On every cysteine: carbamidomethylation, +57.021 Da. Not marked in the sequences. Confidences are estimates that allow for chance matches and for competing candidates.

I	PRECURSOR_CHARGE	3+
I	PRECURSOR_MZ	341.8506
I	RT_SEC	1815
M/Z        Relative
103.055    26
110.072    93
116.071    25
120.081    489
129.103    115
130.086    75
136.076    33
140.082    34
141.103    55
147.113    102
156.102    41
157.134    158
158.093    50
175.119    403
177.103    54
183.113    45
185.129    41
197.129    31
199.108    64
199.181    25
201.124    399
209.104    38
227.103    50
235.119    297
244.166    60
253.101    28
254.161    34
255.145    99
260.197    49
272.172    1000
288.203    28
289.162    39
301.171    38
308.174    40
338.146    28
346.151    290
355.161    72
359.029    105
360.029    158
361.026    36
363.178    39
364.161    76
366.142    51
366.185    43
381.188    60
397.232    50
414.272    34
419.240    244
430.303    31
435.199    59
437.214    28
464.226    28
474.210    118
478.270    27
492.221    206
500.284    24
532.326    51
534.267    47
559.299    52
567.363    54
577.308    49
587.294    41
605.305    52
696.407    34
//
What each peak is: 175.12 = y1+, 272.17 = y2+, 419.24 = y3+, 532.33 = y4+, 235.12 = b2+, 364.16 = b3+, 492.22 = b4+, 605.31 = b5+, 158.09 = y1-NH3+, 254.16 = y2-H2O+, 255.15 = y2-NH3+, 346.15 = b3-H2O+, 474.21 = b4-H2O+, 587.29 = b5-H2O+, 464.23 = a4+, 577.31 = a5+, 199.11 = int PE-CO, 227.10 = int PE, 355.16 = int PEQ, 110.07 = imm. H, 120.08 = imm. F
Proposed peptide: HPEQIFPR
Probability correct: 99%
Calculated monoisotopic mass: 1022.5298 Da
Precursor error: +0.2 ppm
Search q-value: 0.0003
Organism: Homo sapiens
Measured neutral mass: 1022.530 Da

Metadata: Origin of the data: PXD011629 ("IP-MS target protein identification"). Sample details: material: SDS-PAGE gel band of immunoprecipitate; treatment: immunoprecipitation with monoclonal antibody; extract: antibody pull-down, in-gel digest. The protein sample was treated with trypsin for digestion. Fragmentation technique: HCD.